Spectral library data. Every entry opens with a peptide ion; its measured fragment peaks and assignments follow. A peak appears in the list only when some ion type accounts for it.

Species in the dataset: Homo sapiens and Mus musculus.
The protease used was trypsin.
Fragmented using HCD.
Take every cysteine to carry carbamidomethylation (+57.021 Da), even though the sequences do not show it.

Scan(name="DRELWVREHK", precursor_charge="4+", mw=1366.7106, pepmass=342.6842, masses=[110.071, 129.102, 130.087, 159.092, 255.109, 272.136, 325.690, 334.696, 401.176, 418.732, 419.221, 427.732, 514.268, 569.322], heights=[30, 100, 32, 94, 31, 33, 44, 48, 70, 45, 33, 51, 35, 33], assignment=["imm H", "y_1-H2O", "y_1-NH3", "imm W", "b_2-NH3", "b_2", "y_5-H2O^2+", "y_5^2+", "b_3", "y_6-H2O^2+", "y_6-NH3^2+", "y_6^2+", "b_4", "y_4"])
Match confidence: 0.99

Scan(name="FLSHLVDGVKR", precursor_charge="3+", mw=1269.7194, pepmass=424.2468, masses=[110.071, 120.081, 175.118, 233.163, 338.183, 462.271, 505.789, 574.326, 673.404, 786.487], heights=[17, 100, 56, 27, 19, 18, 29, 27, 27, 33], assignment=["imm H", "imm F", "y_1", "a_2", "int(LSH)", "y_8^2+", "y_9^2+", "y_5", "y_6", "y_7"])
Match confidence: 0.99

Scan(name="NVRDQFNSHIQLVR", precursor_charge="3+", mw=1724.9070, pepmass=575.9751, masses=[110.071, 120.081, 175.119, 186.122, 383.238, 515.329, 549.755, 570.295, 613.308, 628.412, 670.333, 760.380, 765.474, 874.413, 933.456, 961.447], heights=[100, 30, 35, 14, 17, 57, 26, 47, 16, 68, 17, 14, 18, 21, 18, 43], assignment=["imm H", "imm F", "y_1", "a_2", "y_6^2+", "y_4", "b_9^2+", "p-NH3^3+", "b_5", "y_5", "b_11^2+", "b_6", "y_6", "b_7", "a_8", "b_8"])
Match confidence: 0.99